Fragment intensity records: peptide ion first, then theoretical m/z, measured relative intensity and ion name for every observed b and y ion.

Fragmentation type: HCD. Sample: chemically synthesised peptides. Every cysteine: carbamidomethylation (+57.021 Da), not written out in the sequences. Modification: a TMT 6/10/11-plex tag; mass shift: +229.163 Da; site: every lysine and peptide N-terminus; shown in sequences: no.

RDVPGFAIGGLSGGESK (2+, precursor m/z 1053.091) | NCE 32
[376.276,48.0] (y(1)),
[386.271,36.0] (b(1)),
[463.308,78.0] (y(2)),
[501.298,100.0] (b(2)),
[592.350,11.0] (y(3)),
[600.367,39.0] (b(3)),
[649.372,20.0] (y(4)),
[656.882,1.0] (b(11)(2+)),
[697.419,2.0] (b(4)),
[700.398,1.0] (b(12)(2+)),
[706.393,34.0] (y(5)),
[728.909,2.0] (b(13)(2+)),
[753.412,6.0] (y(14)(2+)),
[754.441,8.0] (b(5)),
[757.420,2.0] (b(14)(2+)),
[793.425,44.0] (y(6)),
[802.946,2.0] (y(15)(2+)),
[821.941,5.0] (b(15)(2+)),
[865.457,5.0] (b(16)(2+)),
[901.509,11.0] (b(6)),
[906.509,13.0] (y(7)),
[963.531,23.0] (y(8)),
[972.546,15.0] (b(7)),
[1020.552,77.0] (y(9)),
[1085.630,14.0] (b(8)),
[1133.636,28.0] (y(10)),
[1142.652,9.0] (b(9)),
[1199.673,7.0] (b(10)),
[1204.673,22.0] (y(11)),
[1312.757,9.0] (b(11)),
[1351.742,13.0] (y(12)),
[1399.790,6.0] (b(12)),
[1408.763,11.0] (y(13)),
[1456.811,6.0] (b(13)),
[1505.816,66.0] (y(14)),
[1513.832,6.0] (b(14)),
[1604.885,27.0] (y(15)),
[1642.875,26.0] (b(15)),
[1719.911,12.0] (y(16)),
[1729.907,11.0] (b(16))

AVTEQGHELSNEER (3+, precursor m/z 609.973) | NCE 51
[175.119,60.0] (y(1)),
[301.207,100.0] (b(1)),
[304.162,35.0] (y(2)),
[374.185,1.0] (y(6)(2+)),
[400.276,80.0] (b(2)),
[433.204,3.0] (y(3)),
[476.756,2.0] (b(7)(2+)),
[501.323,54.0] (b(3)),
[541.277,2.0] (b(8)(2+)),
[547.247,4.0] (y(4)),
[630.366,48.0] (b(4)),
[634.279,14.0] (y(5)),
[747.363,13.0] (y(6)),
[758.425,23.0] (b(5)),
[815.446,22.0] (b(6)),
[876.406,10.0] (y(7)),
[1013.465,1.0] (y(8)),
[1070.486,1.0] (y(9))

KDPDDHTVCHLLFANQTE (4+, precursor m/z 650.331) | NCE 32
[148.060,43.0] (y(1)),
[249.108,43.0] (y(2)),
[294.218,4.0] (b(1)(2+)),
[351.731,91.0] (b(2)(2+)),
[377.167,1.0] (y(3)),
[389.545,4.0] (b(6)(3+)),
[423.228,9.0] (b(7)(3+)),
[456.250,4.0] (b(8)(3+)),
[457.771,20.0] (b(4)(2+)),
[509.594,16.0] (b(9)(3+)),
[515.284,40.0] (b(5)(2+)),
[555.280,100.0] (b(10)(3+)),
[583.814,12.0] (b(6)(2+)),
[587.428,2.0] (b(1)),
[592.975,87.0] (b(11)(3+)),
[630.670,66.0] (b(12)(3+)),
[634.338,9.0] (b(7)(2+)),
[679.692,30.0] (b(13)(3+)),
[683.872,19.0] (b(8)(2+)),
[702.455,12.0] (b(2)),
[703.371,11.0] (b(14)(3+)),
[741.386,17.0] (b(15)(3+)),
[763.887,22.0] (b(9)(2+)),
[784.072,5.0] (b(16)(3+)),
[832.417,11.0] (b(10)(2+)),
[888.959,4.0] (b(11)(2+)),
[914.535,2.0] (b(4)),
[945.501,3.0] (b(12)(2+)),
[1029.562,3.0] (b(5)),
[1111.575,2.0] (b(15)(2+))

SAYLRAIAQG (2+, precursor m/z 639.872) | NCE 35
[204.098,17.1] (y(2)),
[275.135,13.4] (y(3)),
[317.202,24.4] (b(1)),
[388.239,19.5] (b(2)),
[410.748,47.6] (b(5)(2+)),
[446.266,19.5] (b(6)(2+)),
[502.808,26.8] (b(7)(2+)),
[538.327,39.0] (b(8)(2+)),
[551.303,51.2] (b(3)),
[602.356,100.0] (b(9)(2+)),
[615.357,9.8] (y(6)),
[664.387,31.7] (b(4)),
[728.441,9.8] (y(7)),
[891.505,30.5] (y(8)),
[962.542,47.6] (y(9)),
[1004.609,9.8] (b(7)),
[1075.646,12.2] (b(8))

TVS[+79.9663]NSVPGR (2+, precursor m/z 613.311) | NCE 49
[175.119,100.0] (y(1)),
[232.140,7.0] (y(2)),
[329.193,82.0] (y(3)),
[331.218,47.0] (b(1)),
[428.262,11.0] (y(4)),
[430.286,15.0] (b(2)),
[515.294,8.0] (y(5)),
[629.337,7.0] (y(6))